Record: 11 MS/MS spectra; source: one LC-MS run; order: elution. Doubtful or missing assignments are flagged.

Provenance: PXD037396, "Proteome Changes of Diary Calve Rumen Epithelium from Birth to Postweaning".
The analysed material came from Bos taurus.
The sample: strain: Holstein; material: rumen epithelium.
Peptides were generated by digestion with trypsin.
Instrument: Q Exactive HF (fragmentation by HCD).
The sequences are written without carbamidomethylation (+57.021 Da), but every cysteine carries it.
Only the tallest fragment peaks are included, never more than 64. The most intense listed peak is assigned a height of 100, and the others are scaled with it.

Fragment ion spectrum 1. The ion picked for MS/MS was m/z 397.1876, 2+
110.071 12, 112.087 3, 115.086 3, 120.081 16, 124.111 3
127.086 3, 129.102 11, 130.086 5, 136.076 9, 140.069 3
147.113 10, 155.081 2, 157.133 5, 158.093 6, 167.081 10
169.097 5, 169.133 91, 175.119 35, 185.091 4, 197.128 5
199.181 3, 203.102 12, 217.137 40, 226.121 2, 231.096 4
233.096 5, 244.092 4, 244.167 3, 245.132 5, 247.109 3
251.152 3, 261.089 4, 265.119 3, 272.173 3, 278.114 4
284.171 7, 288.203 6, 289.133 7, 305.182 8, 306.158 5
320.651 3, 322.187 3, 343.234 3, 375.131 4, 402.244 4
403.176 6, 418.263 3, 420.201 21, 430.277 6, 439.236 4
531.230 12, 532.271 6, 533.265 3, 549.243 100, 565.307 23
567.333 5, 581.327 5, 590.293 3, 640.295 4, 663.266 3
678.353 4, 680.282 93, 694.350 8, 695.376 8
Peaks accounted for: 549.243: y5, 420.201: y4, 531.230: y5-H2O, 129.102: y1-H2O, 147.113: y1, 305.182: y3, 403.176: y4-NH3, 130.086: y1-NH3, 226.121: b2-H2O
Putative peptide: KDEDASK at M+1
Confidence: about even, 60%

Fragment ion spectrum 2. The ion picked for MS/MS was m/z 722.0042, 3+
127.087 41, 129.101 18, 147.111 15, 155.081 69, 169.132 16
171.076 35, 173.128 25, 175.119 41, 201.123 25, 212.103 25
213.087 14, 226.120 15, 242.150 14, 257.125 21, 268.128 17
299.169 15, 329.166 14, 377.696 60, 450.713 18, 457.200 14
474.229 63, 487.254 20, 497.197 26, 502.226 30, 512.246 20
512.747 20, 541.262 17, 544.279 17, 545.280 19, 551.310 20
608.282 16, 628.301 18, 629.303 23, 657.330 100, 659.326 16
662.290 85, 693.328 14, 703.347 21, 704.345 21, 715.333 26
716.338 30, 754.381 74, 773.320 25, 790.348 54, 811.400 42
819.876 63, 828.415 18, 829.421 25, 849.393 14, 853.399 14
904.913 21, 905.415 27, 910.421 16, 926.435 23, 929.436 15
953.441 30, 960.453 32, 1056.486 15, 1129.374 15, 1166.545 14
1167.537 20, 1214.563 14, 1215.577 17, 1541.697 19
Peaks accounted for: 662.290: y6, 474.229: y4, 790.348: y7, 175.119: y1, 960.453: y9, 773.320: y7-NH3, 257.125: b4, 268.128: internal-GPP(ox), 1215.577: y12, 226.120: internal-AGP, 299.169: internal-GLQ, 457.200: y4-NH3, 849.393: y18 2+
Putative peptide: GAAGPP(ox)GPP(ox)GSAGTPGLQGMP(ox)GER
Confidence: less likely, 30%

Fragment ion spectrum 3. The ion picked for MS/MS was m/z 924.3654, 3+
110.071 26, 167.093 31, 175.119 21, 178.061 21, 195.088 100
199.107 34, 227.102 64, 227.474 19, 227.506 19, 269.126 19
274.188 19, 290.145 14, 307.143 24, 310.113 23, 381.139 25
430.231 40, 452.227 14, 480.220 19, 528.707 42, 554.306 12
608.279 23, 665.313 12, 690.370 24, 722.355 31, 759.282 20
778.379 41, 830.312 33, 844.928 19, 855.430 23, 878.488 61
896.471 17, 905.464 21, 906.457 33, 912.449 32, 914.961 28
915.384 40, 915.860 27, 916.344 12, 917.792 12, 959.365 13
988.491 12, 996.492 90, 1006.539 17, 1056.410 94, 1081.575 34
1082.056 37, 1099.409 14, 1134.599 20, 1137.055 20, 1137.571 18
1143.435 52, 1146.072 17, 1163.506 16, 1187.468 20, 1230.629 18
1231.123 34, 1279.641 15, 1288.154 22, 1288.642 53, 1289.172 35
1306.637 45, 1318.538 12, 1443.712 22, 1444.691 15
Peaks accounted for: 1056.410: y8, 1143.435: y9, 528.707: y8 2+, 830.312: y6, 381.139: b4-NH3, 307.143: y2, 759.282: y5, 269.126: b3, 959.365: y7
Putative peptide: GNPEPPASGEM(ox)DDNSLSPEACYECK at M+1
Confidence: less likely, 25%
Lower-ranked matches: GNPEPPASGEM(ox)DDN(deam)SLSPEACYECK - less likely, 25%; GN(deam)PEPPASGEM(ox)DDNSLSPEACYECK - less likely, 15%; GNPEPP(ox)ASGEMDDNSLSPEACYECK at M+1 - less likely, 10%

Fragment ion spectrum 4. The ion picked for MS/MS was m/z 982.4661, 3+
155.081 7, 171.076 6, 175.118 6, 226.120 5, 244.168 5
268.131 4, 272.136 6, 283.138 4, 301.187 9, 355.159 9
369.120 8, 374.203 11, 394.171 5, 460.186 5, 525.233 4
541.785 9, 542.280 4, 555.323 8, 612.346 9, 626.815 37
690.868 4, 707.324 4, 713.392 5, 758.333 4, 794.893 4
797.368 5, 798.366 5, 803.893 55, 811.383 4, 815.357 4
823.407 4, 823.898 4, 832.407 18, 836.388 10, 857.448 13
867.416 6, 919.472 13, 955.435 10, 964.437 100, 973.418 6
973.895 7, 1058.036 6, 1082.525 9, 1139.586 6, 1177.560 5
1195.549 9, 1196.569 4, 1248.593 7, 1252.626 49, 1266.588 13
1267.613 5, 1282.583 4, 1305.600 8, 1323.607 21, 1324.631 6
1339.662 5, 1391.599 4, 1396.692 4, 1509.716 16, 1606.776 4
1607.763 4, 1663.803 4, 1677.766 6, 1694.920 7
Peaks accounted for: 803.893: y17 2+, 1252.626: y13, 626.815: y13 2+, 832.407: y18 2+, 1509.716: y16, 857.448: y9, 612.346: y6, 355.159: internal-PP(ox)GS, 541.785: y11 2+, 555.323: y5, 155.081: internal-PG, 171.076: b2, 175.118: y1, 1139.586: y12, 226.120: internal-PQ, 713.392: y7, 1339.662: y14, 823.898: y18-NH3 2+, 268.131: internal-GPP(ox), 794.893: y17-H2O 2+, 815.357: b10, 758.333: b9, 283.138: internal-GPQ, 1282.583: b15, 823.407: y18-H2O 2+, 1396.692: y15, 1606.776: y17, 525.233: internal-PP(ox)GSP(ox)G, 1663.803: y18
Putative peptide: GP(ox)TGSPGTSGP(ox)P(ox)GLAGPP(ox)GSP(ox)GPQGSTGPP(ox)GIR
Confidence: less likely, 35%
Lower-ranked matches: GPTGSP(ox)GTSGP(ox)P(ox)GLAGPP(ox)GSP(ox)GPQGSTGP(ox)PGIR - less likely, 30%

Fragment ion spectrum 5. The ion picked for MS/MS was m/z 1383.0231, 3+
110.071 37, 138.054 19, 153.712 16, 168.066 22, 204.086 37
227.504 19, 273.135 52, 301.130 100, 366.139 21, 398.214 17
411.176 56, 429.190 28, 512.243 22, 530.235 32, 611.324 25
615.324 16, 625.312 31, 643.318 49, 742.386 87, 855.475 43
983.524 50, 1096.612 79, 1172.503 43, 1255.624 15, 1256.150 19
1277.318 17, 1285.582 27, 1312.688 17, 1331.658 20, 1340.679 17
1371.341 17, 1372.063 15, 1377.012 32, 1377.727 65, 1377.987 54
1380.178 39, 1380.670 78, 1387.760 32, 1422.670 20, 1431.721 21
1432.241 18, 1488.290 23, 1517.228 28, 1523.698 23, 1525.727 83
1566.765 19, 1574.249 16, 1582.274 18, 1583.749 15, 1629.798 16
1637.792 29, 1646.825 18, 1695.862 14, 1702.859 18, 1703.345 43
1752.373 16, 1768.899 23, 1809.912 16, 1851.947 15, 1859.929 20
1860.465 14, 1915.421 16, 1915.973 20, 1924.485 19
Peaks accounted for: 301.130: b2, 742.386: b6, 1525.727: y27 2+, 1096.612: b9, 1380.670: y24 2+ iso1, 411.176: b3-H2O, 273.135: a2, 983.524: b8, 643.318: b5, 855.475: b7, 1172.503: y10, 1380.178: y24 2+, 110.071: immonium H, 1377.012: p-NH3 3+, 530.235: b4, 1387.760: b12, 625.312: b5-H2O, 1637.792: y29-NH3 2+, 429.190: b3, 1517.228: y27-NH3 2+, 1285.582: y11, 611.324: y5, 1523.698: y13, 1422.670: y12, 1331.658: y23 2+, 1702.859: y30 2+, 1646.825: b29 2+, 1582.274: y28 2+, 398.214: y3, 615.324: a5, 1752.373: y31 2+, 1255.624: b22 2+
Putative peptide: HYQTLVIQLPGHPQHQTVTTTEITHLGTCQDVNHNK at M+1
Confidence: highly likely, 90%

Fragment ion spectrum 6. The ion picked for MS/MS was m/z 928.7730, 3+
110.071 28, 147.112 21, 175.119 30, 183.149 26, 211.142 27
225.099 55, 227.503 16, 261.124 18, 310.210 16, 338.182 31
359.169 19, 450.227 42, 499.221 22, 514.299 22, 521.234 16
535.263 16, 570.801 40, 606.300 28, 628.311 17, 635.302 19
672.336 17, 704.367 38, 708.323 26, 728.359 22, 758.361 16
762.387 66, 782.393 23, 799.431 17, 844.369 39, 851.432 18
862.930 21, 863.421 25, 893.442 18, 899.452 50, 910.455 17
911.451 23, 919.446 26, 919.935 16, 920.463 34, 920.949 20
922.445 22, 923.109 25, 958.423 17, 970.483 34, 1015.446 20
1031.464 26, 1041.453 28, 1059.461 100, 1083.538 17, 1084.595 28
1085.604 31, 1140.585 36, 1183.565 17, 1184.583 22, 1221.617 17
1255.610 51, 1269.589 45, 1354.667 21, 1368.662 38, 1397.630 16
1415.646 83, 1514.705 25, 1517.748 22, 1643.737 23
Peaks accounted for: 1059.461: b11, 1415.646: y13, 762.387: y7, 1255.610: y12, 899.452: y8, 1269.589: b13, 450.227: y8 2+, 570.801: y11 2+, 844.369: b8, 1368.662: b14, 1140.585: y11, 970.483: y9, 175.119: y1, 1041.453: b11-H2O, 110.071: immonium H, 606.300: y5, 211.142: internal-PL, 708.323: y13 2+, 1031.464: b21-NH3 2+, 183.149: internal-PL-CO, 1514.705: y14, 1643.737: b16, 922.445: p-H2O 3+, 862.930: y16 2+, 635.302: b13 2+, 958.423: b10, 628.311: y12 2+, 672.336: b6, 1397.630: y13-H2O, 521.234: b11-H2O 2+, 310.210: internal-PLV, 535.263: y4
Putative peptide: RGGICQGDGGTPLVCN(deam)GLAHGVASWSR at M+1
Confidence: highly likely, 90%

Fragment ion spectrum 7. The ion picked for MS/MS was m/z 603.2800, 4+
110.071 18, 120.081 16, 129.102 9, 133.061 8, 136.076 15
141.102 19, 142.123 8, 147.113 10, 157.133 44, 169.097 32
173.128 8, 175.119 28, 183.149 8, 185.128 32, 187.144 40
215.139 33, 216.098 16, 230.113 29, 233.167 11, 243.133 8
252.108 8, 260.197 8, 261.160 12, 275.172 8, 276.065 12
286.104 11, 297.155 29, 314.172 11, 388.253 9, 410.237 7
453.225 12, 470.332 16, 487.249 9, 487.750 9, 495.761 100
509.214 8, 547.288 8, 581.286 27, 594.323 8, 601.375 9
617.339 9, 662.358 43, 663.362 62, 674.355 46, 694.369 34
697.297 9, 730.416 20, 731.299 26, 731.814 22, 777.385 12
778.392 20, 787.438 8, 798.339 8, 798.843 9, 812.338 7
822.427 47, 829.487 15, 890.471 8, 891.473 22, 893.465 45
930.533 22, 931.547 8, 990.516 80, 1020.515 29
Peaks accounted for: 674.355: y6, 175.119: y1, 110.071: immonium H, 120.081: immonium F, 261.160: b2, 233.167: a2, 617.339: y5, 787.438: y7, 812.338: b15 2+
Putative peptide: FLHNPAADQGFVGCALGSNIQR, carrying a calcium ion in place of two protons (+37.947 Da) at an undetermined site
Confidence: about even, 40%

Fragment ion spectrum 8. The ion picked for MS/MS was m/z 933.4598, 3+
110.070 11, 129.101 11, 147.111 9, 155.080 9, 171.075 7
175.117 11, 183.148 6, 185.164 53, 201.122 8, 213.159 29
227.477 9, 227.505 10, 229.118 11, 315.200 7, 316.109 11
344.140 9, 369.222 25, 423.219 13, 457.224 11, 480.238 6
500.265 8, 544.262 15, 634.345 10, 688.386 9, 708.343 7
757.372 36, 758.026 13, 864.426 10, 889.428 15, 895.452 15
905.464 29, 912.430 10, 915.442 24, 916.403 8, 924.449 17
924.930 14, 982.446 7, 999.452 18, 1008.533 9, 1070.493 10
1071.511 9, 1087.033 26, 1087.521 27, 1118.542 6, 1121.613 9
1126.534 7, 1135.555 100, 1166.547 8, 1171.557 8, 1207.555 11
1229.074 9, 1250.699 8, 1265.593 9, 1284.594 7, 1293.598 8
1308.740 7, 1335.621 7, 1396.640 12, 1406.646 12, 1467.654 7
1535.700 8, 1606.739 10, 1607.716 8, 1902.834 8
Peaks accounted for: 1135.555: y21 2+, 185.164: a2, 213.159: b2, 1087.033: y20 2+, 369.222: y3, 915.442: y17-H2O 2+, 999.452: y9, 924.449: y17 2+, 423.219: internal-PPID, 1406.646: y13, 110.070: immonium H, 457.224: b4, 316.109: internal-EDA, 1207.555: y11, 175.117: y1, 229.118: internal-VE, 912.430: y8, 1070.493: y10, 864.426: b16 2+, 1606.739: y15, 201.122: internal-VE-CO, 1535.700: y14, 1335.621: y12, 1126.534: y21-H2O 2+, 1284.594: y24-NH3 2+, 982.446: y9-NH3
Putative peptide: IVEDAPPIDLQAEAQHASGEVEEPPR at M+1
Confidence: more likely than not, 75%
Lower-ranked matches: IVEDAPPIDLQ(deam)AEAQHASGEVEEPPR - less likely, 10%

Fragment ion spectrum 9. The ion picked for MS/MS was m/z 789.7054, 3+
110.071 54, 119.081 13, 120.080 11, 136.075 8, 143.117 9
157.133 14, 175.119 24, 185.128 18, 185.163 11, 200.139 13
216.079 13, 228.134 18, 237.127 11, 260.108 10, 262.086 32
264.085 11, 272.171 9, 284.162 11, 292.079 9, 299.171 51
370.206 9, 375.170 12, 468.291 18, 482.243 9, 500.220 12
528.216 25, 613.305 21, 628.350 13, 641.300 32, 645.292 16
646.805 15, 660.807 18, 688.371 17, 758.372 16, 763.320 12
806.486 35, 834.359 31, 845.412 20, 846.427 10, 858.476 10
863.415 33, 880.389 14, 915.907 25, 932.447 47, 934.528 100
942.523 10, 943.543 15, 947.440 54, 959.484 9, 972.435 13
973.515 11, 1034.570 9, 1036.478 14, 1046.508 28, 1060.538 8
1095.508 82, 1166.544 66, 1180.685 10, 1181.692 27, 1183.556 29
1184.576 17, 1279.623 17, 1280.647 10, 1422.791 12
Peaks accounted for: 110.071: immonium H, 947.440: y8, 863.415: y15 2+, 641.300: b6, 834.359: y7, 1183.556: b11, 1046.508: y9, 528.216: b5, 175.119: y1, 613.305: a6, 660.807: b12 2+, 758.372: b14-NH3 2+, 1036.478: b10, 500.220: a5, 763.320: y6, 120.080: immonium F, 272.171: y2
Putative peptide: FGGEHIPNSPFHVLACEAMPR at M+1
Confidence: almost certain, 98%

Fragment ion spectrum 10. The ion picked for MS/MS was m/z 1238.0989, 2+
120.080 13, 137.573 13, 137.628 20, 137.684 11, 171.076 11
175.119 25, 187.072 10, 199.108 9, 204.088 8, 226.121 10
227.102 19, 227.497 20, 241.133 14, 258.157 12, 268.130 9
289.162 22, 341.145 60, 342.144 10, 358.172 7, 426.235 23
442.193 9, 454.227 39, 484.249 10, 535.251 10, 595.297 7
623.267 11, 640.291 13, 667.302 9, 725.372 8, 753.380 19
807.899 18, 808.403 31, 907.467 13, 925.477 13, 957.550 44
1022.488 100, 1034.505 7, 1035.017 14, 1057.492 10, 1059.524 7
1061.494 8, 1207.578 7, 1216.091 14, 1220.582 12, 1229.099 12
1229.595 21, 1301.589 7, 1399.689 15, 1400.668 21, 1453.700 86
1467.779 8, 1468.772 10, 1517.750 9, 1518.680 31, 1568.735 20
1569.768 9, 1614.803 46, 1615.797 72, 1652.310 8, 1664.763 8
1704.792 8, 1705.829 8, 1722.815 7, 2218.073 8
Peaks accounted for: 1022.488: b8, 1453.700: y13, 957.550: y9, 1518.680: b12, 175.119: y1, 1229.595: p-NH3 2+, 1568.735: y14, 241.133: b2-NH3, 907.467: b7, 120.080: immonium F, 258.157: b2, 1229.099: p-H2O 2+, 484.249: b4, 2218.073: y19, 1664.763: y15-NH3
Putative peptide: TRPEFYLN(deam)SYMDQQSVVGAIR
Confidence: highly likely, 90%

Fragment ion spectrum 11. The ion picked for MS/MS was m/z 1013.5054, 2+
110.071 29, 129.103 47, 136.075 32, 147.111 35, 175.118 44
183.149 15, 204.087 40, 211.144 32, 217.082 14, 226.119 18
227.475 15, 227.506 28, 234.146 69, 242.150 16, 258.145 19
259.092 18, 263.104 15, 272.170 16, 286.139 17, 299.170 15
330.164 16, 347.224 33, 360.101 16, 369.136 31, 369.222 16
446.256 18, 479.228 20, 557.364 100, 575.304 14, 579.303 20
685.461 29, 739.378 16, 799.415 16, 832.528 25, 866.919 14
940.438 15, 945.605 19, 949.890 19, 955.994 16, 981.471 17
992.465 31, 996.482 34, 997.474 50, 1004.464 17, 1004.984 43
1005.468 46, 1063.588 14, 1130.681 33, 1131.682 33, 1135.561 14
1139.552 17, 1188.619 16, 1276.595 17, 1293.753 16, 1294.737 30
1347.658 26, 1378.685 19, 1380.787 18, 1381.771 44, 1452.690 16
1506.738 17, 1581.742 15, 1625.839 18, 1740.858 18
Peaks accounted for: 557.364: y5, 234.146: y2, 129.103: y1-H2O, 1381.771: y12, 1004.984: p-NH3 2+, 147.111: y1, 1131.682: y10, 347.224: y3, 136.075: immonium Y, 1294.737: y11, 685.461: y6, 832.528: y7, 258.145: a3, 945.605: y8, 1740.858: y15, 1625.839: y14, 286.139: b3, 955.994: y17 2+, 360.101: internal-DDE, 940.438: b17 2+
Putative peptide: DGIDDESYGQ(deam)IFKPIISK
Confidence: highly likely, 95%